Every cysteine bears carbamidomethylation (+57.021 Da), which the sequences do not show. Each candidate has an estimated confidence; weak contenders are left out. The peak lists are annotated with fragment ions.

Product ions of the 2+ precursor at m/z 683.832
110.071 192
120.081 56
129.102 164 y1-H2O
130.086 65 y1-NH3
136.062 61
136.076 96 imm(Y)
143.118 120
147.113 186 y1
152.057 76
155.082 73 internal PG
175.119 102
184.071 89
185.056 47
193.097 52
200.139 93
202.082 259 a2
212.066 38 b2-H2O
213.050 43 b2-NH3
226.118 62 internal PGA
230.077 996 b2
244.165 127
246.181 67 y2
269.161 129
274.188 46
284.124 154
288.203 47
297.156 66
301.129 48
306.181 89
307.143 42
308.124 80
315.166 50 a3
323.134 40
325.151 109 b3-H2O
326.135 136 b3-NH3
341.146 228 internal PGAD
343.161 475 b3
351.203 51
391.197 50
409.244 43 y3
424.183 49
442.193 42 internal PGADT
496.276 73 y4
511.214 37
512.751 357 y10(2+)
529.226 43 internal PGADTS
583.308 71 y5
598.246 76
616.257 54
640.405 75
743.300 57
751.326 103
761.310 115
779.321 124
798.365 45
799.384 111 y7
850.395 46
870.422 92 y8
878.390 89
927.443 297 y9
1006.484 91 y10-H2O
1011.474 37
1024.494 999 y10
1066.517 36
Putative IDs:
- NDLPGADTSSYVK | confident, 99%
Modifications: none | Elemental formula: C58H91N15O23 | Protein's organism: Homo sapiens

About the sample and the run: Species of origin: Homo sapiens. The sample: clinical group: histologically normal; time: adult; material: lung; extract: basic reversed-phase peptide fractionation; method: basic reversed-phase fractionation, LTQ Orbitrap Velos; fraction: 21. The experiment used HCD for fragmentation.